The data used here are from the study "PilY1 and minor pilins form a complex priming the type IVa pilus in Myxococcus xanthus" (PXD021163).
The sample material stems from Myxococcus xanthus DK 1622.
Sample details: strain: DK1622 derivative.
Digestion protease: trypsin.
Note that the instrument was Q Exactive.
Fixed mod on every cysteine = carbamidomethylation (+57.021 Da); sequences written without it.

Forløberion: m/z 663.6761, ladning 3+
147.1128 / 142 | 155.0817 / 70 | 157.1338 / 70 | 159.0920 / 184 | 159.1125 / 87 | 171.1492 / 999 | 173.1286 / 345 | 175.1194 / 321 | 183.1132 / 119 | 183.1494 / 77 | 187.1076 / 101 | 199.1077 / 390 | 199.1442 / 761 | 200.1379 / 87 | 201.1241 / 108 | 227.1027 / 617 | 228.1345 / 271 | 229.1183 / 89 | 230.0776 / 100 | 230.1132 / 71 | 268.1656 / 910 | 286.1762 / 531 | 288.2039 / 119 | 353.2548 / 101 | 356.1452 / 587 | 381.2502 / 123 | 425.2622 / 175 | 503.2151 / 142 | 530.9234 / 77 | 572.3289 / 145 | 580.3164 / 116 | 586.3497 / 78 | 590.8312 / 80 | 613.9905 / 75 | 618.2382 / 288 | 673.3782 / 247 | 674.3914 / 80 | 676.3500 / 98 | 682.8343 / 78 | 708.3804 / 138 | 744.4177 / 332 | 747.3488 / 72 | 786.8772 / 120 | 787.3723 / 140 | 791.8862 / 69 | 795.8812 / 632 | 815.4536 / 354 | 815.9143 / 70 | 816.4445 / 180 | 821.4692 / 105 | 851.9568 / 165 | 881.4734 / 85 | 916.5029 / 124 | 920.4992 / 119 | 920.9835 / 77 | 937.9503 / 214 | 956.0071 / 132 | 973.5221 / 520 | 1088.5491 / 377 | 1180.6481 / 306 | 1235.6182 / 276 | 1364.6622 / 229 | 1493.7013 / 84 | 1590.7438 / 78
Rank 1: VVSIPEEFDGTAATFHIR (prob. 0.99)
Modifications: none | Chemical formula: C90H137N23O28 | Theoretical neutral mass: 1988.0003 Da | Error: +3.1 ppm | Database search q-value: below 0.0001 | From protein: TIGR02265 family protein (MXAN_4577, Q1D3M8) | Protein positions: 164-181 | Taxon: Myxococcus xanthus | Residues the ladder does not order: none
What each peak is:
147.1128 / 142 "unassigned" | 155.0817 / 70 "unassigned" | 157.1338 / 70 "unassigned" | 159.0920 / 184 "unassigned" | 159.1125 / 87 "int. VS-CO" | 171.1492 / 999 "a_2" | 173.1286 / 345 "int. SI-CO" | 175.1194 / 321 "y_1" | 183.1132 / 119 "int. SI-H2O" | 183.1494 / 77 "unassigned" | 187.1076 / 101 "int. VS" | 199.1077 / 390 "int. PE-CO" | 199.1442 / 761 "b_2" | 200.1379 / 87 "unassigned" | 201.1241 / 108 "int. SI" | 227.1027 / 617 "int. PE" | 228.1345 / 271 "unassigned" | 229.1183 / 89 "unassigned" | 230.0776 / 100 "unassigned" | 230.1132 / 71 "int. GTA" | 268.1656 / 910 "b_3-H2O" | 286.1762 / 531 "b_3" | 288.2039 / 119 "y_2" | 353.2548 / 101 "unassigned" | 356.1452 / 587 "int. PEE" | 381.2502 / 123 "b_4-H2O" | 425.2622 / 175 "y_3" | 503.2151 / 142 "int. PEEF" | 530.9234 / 77 "unassigned" | 572.3289 / 145 "y_4" | 580.3164 / 116 "unassigned" | 586.3497 / 78 "unassigned" | 590.8312 / 80 "unassigned" | 613.9905 / 75 "unassigned" | 618.2382 / 288 "int. PEEFD" | 673.3782 / 247 "y_5" | 674.3914 / 80 "unassigned" | 676.3500 / 98 "unassigned" | 682.8343 / 78 "y_12 2+" | 708.3804 / 138 "unassigned" | 744.4177 / 332 "y_6" | 747.3488 / 72 "y_13 2+" | 786.8772 / 120 "y_14-H2O 2+" | 787.3723 / 140 "y_14-NH3 2+" | 791.8862 / 69 "unassigned" | 795.8812 / 632 "y_14 2+" | 815.4536 / 354 "y_7" | 815.9143 / 70 "unassigned" | 816.4445 / 180 "unassigned" | 821.4692 / 105 "unassigned" | 851.9568 / 165 "unassigned" | 881.4734 / 85 "unassigned" | 916.5029 / 124 "y_8" | 920.4992 / 119 "unassigned" | 920.9835 / 77 "unassigned" | 937.9503 / 214 "unassigned" | 956.0071 / 132 "unassigned" | 973.5221 / 520 "y_9" | 1088.5491 / 377 "y_10" | 1180.6481 / 306 "unassigned" | 1235.6182 / 276 "y_11" | 1364.6622 / 229 "y_12" | 1493.7013 / 84 "y_13" | 1590.7438 / 78 "y_14"